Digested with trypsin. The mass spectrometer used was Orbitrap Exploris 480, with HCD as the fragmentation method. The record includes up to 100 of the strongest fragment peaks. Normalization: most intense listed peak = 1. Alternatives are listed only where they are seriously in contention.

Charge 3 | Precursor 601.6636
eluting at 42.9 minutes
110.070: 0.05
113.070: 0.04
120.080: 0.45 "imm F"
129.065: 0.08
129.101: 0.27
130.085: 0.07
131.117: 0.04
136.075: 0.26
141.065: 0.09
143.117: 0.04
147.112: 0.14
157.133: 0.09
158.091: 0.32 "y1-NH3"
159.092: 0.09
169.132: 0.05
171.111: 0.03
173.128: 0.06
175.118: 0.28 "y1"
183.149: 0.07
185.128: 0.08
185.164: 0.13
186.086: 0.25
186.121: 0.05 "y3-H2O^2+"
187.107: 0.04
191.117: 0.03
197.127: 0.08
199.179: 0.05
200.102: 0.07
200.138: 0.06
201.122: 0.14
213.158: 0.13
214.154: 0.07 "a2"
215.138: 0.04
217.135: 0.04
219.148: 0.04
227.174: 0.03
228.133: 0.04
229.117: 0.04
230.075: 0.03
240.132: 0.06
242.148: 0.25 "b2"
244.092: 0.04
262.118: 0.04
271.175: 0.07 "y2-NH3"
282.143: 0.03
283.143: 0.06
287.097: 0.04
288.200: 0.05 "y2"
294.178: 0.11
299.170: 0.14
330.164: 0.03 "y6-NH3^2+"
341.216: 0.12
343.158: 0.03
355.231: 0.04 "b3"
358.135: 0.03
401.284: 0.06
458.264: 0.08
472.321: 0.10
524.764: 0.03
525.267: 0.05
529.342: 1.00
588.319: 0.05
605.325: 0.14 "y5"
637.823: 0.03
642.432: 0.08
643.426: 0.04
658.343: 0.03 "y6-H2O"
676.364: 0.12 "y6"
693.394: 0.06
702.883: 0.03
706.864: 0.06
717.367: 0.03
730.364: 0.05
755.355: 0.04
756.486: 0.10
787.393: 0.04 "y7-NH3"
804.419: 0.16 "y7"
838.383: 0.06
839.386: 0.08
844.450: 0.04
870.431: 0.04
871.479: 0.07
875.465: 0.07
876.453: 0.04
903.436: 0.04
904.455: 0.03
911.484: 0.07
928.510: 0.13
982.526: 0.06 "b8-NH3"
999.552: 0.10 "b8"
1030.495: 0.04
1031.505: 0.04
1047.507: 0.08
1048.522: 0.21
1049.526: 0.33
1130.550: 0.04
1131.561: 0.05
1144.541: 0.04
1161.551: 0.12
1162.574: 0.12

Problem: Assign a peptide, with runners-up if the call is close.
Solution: LQIQFQQLQASETLR - 99%

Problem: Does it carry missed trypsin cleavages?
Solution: It has none.

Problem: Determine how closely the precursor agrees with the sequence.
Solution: With a calculated m/z of 601.6635, the error comes to +0.2 ppm.

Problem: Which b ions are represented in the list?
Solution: b2, b3 and b8.